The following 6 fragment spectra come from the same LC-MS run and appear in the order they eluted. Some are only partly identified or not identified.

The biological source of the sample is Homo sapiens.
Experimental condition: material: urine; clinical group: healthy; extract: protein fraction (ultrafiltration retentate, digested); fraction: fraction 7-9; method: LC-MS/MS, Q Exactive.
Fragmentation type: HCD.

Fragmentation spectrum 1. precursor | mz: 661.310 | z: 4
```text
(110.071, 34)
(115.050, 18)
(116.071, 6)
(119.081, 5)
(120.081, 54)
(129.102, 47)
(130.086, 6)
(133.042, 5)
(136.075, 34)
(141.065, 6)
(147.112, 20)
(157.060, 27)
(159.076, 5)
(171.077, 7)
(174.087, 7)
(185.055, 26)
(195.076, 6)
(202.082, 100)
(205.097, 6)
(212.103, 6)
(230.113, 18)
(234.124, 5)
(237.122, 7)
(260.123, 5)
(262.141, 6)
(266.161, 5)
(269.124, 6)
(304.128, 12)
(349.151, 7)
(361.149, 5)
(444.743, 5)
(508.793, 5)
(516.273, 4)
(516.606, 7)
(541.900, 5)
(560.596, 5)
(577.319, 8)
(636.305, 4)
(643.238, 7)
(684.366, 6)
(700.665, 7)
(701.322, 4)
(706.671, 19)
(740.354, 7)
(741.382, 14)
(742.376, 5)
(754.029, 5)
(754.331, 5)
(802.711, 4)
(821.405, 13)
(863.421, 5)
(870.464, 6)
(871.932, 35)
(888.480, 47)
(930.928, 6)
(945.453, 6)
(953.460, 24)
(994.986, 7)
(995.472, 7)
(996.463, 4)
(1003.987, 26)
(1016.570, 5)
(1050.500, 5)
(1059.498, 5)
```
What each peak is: {"y1 +K": 147.112, "y2 +D": 262.141, "y8": 888.480, "y8(2+)": 444.743, "y9 +K": 1016.570, "y9(2+)": 508.793, "y10(2+) +H": 577.319, "y12(2+) +VD": 684.366, "y13(2+) +N": 741.382, "y14(2+) +C[+57.0215]": 821.405, "y15(2+) +T": 871.932, "y16(2+) +Y": 953.460, "y17(2+) +T": 1003.987, "b2 +SN": 202.082, "b3 +F": 349.151, "y1-18": 129.102, "y1-17": 130.086, "y8-18": 870.464, "y15-17(2+)": 863.421, "y17-18(2+)": 994.986, "y17-17(2+)": 995.472, "y18-18(2+)": 1059.498, "b2-17": 185.055, "a2": 174.087, "internal GT-18": 141.065, "internal GT": 159.076, "internal FG": 205.097, "internal HK": 266.161, "immonium H": 110.071, "immonium F": 120.081, "immonium C(cam)": 133.042, "immonium Y": 136.075}
Shortlist:
1) SNFGTQ[+0.9840]TYTC[+57.0215]NVDHKPSNTKVDK | 75%
2) SNFGTQTYTC[+57.0215]NVDHKPSNTKVDK isolated at M+1 | 20%
Either deamidation, or the instrument picked a heavier isotope.
From protein: Immunoglobulin heavy constant gamma 2 (IGHG2, P01859)

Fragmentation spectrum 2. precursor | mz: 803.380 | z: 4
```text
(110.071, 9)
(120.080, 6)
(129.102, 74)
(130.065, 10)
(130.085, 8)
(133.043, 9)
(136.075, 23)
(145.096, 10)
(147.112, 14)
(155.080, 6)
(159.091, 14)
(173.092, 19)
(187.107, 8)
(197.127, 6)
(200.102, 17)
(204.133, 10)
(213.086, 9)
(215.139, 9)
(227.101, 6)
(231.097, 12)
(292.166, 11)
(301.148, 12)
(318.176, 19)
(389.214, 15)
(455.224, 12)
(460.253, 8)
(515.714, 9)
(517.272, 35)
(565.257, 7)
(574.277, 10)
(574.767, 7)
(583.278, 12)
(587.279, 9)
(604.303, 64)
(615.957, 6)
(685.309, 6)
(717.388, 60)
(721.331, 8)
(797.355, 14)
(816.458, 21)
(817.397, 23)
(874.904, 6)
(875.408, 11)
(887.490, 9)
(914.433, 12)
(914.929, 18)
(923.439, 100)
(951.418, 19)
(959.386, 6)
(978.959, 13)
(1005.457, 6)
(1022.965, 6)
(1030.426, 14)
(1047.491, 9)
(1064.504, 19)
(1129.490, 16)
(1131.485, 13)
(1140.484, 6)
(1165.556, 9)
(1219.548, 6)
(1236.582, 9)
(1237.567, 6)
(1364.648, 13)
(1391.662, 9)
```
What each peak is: {"y1 +K": 147.112, "y2 +G": 204.133, "y3 +N": 318.176, "y4 +A": 389.214, "y5 +A": 460.253, "y6 +G": 517.272, "y7 +S": 604.303, "y8 +L": 717.388, "y9 +V": 816.458, "y10 +A": 887.490, "y14": 1391.662, "y17(2+) +GGK": 817.397, "y18(2+) +D": 874.904, "y19(2+) +P": 923.439, "y19(3+)": 615.957, "b2 +YK": 292.166, "b5 +NWE": 721.331, "b7 +TE": 951.418, "b8 +I": 1064.504, "b9 +T": 1165.556, "b9(2+)": 583.278, "b10 +A": 1236.582, "b11 +Q": 1364.648, "y1-18": 129.102, "y1-17": 130.085, "y2-17": 187.107, "y3-17": 301.148, "y7-17": 587.279, "y19-18(2+)": 914.433, "y19-17(2+)": 914.929, "y20-17(2+)": 978.959, "b4-18": 574.277, "b8-17": 1047.491, "b9-17(2+)": 574.767, "b10-17": 1219.548, "internal TA-28": 145.096, "internal TA-18": 155.080, "internal TA": 173.092, "internal IT-18": 197.127, "internal AQ": 200.102, "internal PD": 213.086, "internal IT": 215.139, "internal ET": 231.097, "internal PDGGK": 455.224, "immonium C(cam)": 133.043, "immonium Y": 136.075, "immonium W": 159.091, "y18(2+) iso1": 875.408}
Shortlist:
1) YKNWETEITAQPDGGKTENC[+57.0215]AVLSGAANGK isolated at M+1 | 65%
2) YKNWETEITAQ[+0.9840]PDGGKTENC[+57.0215]AVLSGAANGK | 25%
Either deamidation, or the instrument picked a heavier isotope.
From protein: Tetranectin (CLEC3B, P05452)

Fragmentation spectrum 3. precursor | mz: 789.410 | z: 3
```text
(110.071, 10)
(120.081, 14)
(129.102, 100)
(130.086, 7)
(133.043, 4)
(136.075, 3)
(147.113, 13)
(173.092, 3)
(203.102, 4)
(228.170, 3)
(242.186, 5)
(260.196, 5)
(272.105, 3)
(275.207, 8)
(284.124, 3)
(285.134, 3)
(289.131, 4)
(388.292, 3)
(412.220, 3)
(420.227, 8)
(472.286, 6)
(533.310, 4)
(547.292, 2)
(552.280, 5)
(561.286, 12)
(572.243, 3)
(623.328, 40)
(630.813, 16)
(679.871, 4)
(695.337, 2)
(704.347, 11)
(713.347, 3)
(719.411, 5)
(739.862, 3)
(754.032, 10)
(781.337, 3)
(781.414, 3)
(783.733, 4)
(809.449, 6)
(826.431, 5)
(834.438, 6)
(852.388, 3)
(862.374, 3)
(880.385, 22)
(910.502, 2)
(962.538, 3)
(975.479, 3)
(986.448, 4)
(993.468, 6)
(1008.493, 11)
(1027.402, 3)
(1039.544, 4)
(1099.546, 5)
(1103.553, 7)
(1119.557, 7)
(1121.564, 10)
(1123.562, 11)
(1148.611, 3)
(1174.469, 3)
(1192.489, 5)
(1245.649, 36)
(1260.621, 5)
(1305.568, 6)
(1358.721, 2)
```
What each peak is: {"y1 +K": 147.113, "y2 +L": 260.196, "y3 +C[+57.0215]": 420.227, "y4 +I": 533.310, "y6 +SV": 719.411, "y7 +D": 834.438, "y8 +K": 962.538, "y11 +PGE": 1245.649, "y11(2+)": 623.328, "y12 +I": 1358.721, "y12(2+)": 679.871, "y16(2+)": 910.502, "y18(2+) +EE": 1039.544, "y19(2+) +C[+57.0215]": 1119.557, "b2 +KC[+57.0215]": 289.131, "b7": 880.385, "b9 +KI": 1121.564, "b9(2+)": 561.286, "y1-18": 129.102, "y1-17": 130.086, "y2-18": 242.186, "b2-17": 272.105, "b7-18": 862.374, "b9-18": 1103.553, "b9-18(2+)": 552.280, "a7": 852.388, "prec-17(3+)": 783.733, "internal VK": 228.170, "internal PGE": 284.124, "internal PGEK": 412.220, "immonium F": 120.081, "immonium C(cam)": 133.043}
Shortlist:
1) KC[+57.0215]EESFVKIPGEKDSVIC[+57.0215]LK | 99%
Calculated monoisotopic mass: 2365.2022 Da
Bond coverage: 13 of 19
From protein: Complement decay-accelerating factor (CD55, P08174)

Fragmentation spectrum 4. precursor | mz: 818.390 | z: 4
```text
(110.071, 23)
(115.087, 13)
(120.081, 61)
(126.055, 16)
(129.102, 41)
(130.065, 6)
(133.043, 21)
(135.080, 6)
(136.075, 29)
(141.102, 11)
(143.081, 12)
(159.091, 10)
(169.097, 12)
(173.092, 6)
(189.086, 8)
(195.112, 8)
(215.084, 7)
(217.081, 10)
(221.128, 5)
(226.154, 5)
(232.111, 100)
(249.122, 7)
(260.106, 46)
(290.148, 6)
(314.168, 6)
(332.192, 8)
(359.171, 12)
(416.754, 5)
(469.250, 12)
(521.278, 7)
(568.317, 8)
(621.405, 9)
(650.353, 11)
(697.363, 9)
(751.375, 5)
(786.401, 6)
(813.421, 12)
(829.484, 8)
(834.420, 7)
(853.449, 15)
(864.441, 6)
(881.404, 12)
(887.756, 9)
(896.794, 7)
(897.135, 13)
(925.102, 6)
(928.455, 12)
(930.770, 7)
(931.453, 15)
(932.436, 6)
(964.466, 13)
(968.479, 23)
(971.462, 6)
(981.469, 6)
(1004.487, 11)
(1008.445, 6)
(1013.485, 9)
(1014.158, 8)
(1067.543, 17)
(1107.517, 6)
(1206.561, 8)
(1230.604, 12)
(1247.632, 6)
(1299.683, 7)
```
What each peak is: {"y3 +NAK": 332.192, "y4 +H": 469.250, "y5 +V": 568.317, "y6 +E": 697.363, "y8 +GV": 853.449, "y9 +D": 968.479, "y10 +V": 1067.543, "y11 +Y": 1230.604, "y25(3+)": 971.462, "y26(3+) +V": 1004.487, "b2 +C[+57.0215]V": 260.106, "b3 +V": 359.171, "y1-18": 129.102, "a1": 133.043, "a2": 232.111, "internal VVD": 314.168, "immonium H": 110.071, "immonium F": 120.081, "immonium Y": 136.075, "immonium W": 159.091}
Shortlist:
1) C[+57.0215]VVVDVSHEDPEVQFNWYVDGVEVHNAK | 90%
Calculated monoisotopic mass: 3269.5088 Da
Bond coverage: 10 of 27
From protein: Immunoglobulin heavy constant gamma 2 (IGHG2, P01859)

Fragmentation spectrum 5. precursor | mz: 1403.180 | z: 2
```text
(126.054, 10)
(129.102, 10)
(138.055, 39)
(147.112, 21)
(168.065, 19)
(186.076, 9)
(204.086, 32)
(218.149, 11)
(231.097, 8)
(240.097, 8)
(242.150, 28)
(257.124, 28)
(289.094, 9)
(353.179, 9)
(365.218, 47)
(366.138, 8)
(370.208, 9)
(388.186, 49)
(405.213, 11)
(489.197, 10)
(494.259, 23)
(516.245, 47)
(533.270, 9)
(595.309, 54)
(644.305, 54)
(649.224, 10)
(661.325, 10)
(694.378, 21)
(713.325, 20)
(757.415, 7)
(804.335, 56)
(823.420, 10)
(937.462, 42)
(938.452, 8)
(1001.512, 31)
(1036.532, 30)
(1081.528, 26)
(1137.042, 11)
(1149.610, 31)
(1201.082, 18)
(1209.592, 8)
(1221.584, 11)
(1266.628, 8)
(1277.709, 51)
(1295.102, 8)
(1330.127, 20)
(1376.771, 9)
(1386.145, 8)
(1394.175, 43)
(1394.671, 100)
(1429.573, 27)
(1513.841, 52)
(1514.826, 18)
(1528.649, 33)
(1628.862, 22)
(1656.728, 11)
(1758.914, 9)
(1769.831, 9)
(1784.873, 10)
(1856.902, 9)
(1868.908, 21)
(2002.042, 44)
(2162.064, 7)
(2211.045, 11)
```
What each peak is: {"y1 +K": 147.112, "y2 +A": 218.149, "y3 +F": 365.218, "y4 +E": 494.259, "y5 +T": 595.309, "y6 +V": 694.378, "y7 +E": 823.420, "y8 +N": 937.462, "y9 +V": 1036.532, "y10 +L": 1149.610, "y11 +K": 1277.709, "y12 +V": 1376.771, "y13 +H": 1513.841, "y13(2+)": 757.415, "y14 +D": 1628.862, "y17 +PFE": 2002.042, "y17(2+)": 1001.512, "y18 +C[+57.0215]": 2162.064, "y18(2+)": 1081.528, "y20(2+) +QQ": 1209.592, "b3 +[-17.0265]-QYL": 388.186, "b4 +Q": 516.245, "b5 +Q": 644.305, "b6 +C[+57.0215]": 804.335, "b11": 1429.573, "b12 +V": 1528.649, "b13 +K": 1656.728, "b14 +L": 1769.831, "b15 +V": 1868.908, "b18 +NEV": 2211.045, "b22(2+)": 1330.127, "y1-18": 129.102, "y19-17(2+)": 1137.042, "y20-17(2+)": 1201.082, "prec-18(2+)": 1394.175, "prec-17(2+)": 1394.671, "internal TE": 231.097, "internal LQ": 242.150, "internal QQ": 257.124, "internal QC[+57.0215]": 289.094, "internal LQQ": 370.208, "internal YLQ": 405.213, "internal PFED": 489.197, "internal YLQQ": 533.270}
Shortlist:
1) [-17.0265]-QYLQQC[+57.0215]PFEDHVKLVNEVTEFAK | 99%
Calculated monoisotopic mass: 2804.3480 Da
Bond coverage: 18 of 22
From protein: Albumin (ALB, P02768)

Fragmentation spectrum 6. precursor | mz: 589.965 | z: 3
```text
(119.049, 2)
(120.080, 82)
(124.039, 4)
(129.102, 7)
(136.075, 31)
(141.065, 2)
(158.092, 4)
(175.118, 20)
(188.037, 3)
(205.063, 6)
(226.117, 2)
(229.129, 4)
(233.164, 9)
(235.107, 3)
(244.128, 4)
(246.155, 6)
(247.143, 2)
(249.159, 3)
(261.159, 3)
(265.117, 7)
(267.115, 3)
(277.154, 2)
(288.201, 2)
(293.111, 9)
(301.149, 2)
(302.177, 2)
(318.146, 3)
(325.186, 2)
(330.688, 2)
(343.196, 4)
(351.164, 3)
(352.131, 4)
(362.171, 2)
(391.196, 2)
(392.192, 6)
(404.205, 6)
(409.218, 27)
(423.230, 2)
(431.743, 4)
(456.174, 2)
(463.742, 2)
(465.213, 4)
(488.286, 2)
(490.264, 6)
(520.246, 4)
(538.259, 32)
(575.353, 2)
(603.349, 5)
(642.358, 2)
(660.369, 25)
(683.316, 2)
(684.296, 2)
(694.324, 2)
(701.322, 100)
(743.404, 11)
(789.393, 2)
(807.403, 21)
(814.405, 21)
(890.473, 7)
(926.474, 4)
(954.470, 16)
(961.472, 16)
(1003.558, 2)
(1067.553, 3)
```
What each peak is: {"y1 +R": 175.118, "y2 +A": 246.155, "y3 +Y": 409.218, "y4 +E": 538.259, "y5 +Y": 701.322, "y5(2+)": 351.164, "y6 +L": 814.405, "y7 +F": 961.472, "b2 +KD": 244.128, "b3 +V": 343.196, "b4 +F": 490.264, "b5 +L": 603.349, "b5(2+)": 302.177, "b6 +G": 660.369, "b6(2+)": 330.688, "b7 +M[+15.9949]": 807.403, "b7(2+)": 404.205, "b8 +F": 954.470, "b9 +L": 1067.553, "y1-17": 158.092, "y2-17": 229.129, "y3-17": 392.192, "y4-18": 520.246, "y5-18": 683.316, "y5-17": 684.296, "b2-18": 226.117, "b3-18": 325.186, "b6-18": 642.358, "b7-64": 743.404, "b7-18": 789.393, "b8-64": 890.473, "b9-64": 1003.558, "a5": 575.353, "a8": 926.474, "internal GM[+15.9949]": 205.063, "internal FL-28": 233.164, "internal YA": 235.107, "internal VF": 247.143, "internal LY-28": 249.159, "internal FL": 261.159, "internal YE-28": 265.117, "internal LY": 277.154, "internal YE": 293.111, "internal LGM[+15.9949]": 318.146, "internal GM[+15.9949]F": 352.131, "internal DVF": 362.171, "internal YEY": 456.174, "internal FLGM[+15.9949]": 465.213, "immonium F": 120.080, "immonium Y": 136.075}
Shortlist:
1) KDVFLGM[+15.9949]FLYEYAR | 99%
Calculated monoisotopic mass: 1766.8702 Da
Bond coverage: 12 of 13
From protein: Albumin (ALB, P02768)